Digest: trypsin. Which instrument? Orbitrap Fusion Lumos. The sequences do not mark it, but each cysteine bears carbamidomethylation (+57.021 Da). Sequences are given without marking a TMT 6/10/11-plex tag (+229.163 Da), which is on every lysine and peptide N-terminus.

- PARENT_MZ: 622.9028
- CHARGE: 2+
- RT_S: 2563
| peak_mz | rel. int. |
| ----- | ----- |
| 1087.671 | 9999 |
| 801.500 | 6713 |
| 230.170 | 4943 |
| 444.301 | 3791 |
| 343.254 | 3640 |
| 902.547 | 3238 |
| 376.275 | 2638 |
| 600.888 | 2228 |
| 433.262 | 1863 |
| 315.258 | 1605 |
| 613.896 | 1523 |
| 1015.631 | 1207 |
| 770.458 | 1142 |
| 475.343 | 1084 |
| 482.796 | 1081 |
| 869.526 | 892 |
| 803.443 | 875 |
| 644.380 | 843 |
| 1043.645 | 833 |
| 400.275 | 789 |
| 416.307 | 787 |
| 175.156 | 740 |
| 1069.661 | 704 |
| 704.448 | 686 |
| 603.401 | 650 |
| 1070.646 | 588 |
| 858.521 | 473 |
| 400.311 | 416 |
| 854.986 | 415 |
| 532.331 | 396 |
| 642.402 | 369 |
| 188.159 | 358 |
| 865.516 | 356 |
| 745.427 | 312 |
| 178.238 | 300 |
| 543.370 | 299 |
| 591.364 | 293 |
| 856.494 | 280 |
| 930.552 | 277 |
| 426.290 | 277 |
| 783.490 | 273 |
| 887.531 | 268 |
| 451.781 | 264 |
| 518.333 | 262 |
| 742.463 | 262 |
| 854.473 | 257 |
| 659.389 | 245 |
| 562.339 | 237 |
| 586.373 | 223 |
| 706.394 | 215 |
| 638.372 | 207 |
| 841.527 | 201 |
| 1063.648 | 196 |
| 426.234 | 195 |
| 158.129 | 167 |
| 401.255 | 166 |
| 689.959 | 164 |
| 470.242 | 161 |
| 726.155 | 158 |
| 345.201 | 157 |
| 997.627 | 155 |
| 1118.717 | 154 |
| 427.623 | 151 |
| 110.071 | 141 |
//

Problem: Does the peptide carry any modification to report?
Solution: No modifications to list.

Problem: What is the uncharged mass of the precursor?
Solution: M = (m/z − 1.00728) × 2 = 1243.791 Da.

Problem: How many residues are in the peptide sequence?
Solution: It has 7 residues.

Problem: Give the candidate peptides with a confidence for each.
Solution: LTPTQVK 0.99

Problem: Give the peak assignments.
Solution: [(801.500, "y5"), (230.170, "intact tag"), (444.301, "b2"), (343.254, "b1"), (902.547, "y6"), (376.275, "y1"), (315.258, "a1"), (613.896, "parent-H2O++"), (770.458, "b5"), (475.343, "y2"), (869.526, "b6"), (416.307, "a2"), (704.448, "y4"), (603.401, "y3"), (642.402, "b4"), (426.290, "b2-H2O"), (783.490, "y5-H2O"), (451.781, "y6++"), (742.463, "a5"), (586.373, "y3-NH3"), (841.527, "a6"), (426.234, "int(PTQV)"), (401.255, "y5++")]

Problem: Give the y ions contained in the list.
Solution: y1, y2, y3, y4, y5 and y6.

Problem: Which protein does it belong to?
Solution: Thyroid nuclear factor 1 (NKX2-1, A0ABI7X385), residues 306 to 312; number of other genes with the same peptide: 5.

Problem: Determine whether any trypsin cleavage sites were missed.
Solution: No.

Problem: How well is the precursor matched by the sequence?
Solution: The calculated m/z comes out at 622.9026, for an error of +0.4 ppm.